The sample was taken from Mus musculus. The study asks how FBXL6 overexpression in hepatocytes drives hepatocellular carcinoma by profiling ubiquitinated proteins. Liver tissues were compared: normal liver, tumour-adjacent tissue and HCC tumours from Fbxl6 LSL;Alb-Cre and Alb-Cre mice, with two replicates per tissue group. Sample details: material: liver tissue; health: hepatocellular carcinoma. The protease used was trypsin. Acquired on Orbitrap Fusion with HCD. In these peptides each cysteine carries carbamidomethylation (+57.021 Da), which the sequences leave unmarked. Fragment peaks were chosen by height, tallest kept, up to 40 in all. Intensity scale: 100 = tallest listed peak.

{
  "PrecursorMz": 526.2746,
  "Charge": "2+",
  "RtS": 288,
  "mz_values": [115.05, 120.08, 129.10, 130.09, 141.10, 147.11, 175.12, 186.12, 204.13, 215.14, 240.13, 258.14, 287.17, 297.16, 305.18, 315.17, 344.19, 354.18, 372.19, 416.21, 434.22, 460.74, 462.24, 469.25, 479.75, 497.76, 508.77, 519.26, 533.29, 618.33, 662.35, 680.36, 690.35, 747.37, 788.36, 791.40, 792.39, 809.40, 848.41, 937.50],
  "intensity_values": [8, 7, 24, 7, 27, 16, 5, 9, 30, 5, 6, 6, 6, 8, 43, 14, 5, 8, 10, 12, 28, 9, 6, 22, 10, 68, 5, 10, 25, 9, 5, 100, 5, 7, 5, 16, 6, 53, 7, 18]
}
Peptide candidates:
- K[+114.0429]EFVETGK	very high
PTMs: a diglycine remnant of ubiquitin on K1
Backbone bonds with an ion: 7 of 7
Observed mass: 1050.535 Da
Order taken from the database: none
Fragment ions:
147.11  y1 +K
204.13  y2 +G
305.18  y3 +T
434.22  y4 +E
533.29  y5 +V
680.36  y6 +F
809.40  y7 +E
372.19  b2 +K[+114.0429]E
519.26  b3 +F
618.33  b4 +V
747.37  b5 +E
848.41  b6 +T
129.10  y1-H2O
130.09  y1-NH3
186.12  y2-H2O
287.17  y3-H2O
416.21  y4-H2O
258.14  y5-H2O++
662.35  y6-H2O
791.40  y7-H2O
354.18  b2-H2O
344.19  a2
120.08  F immonium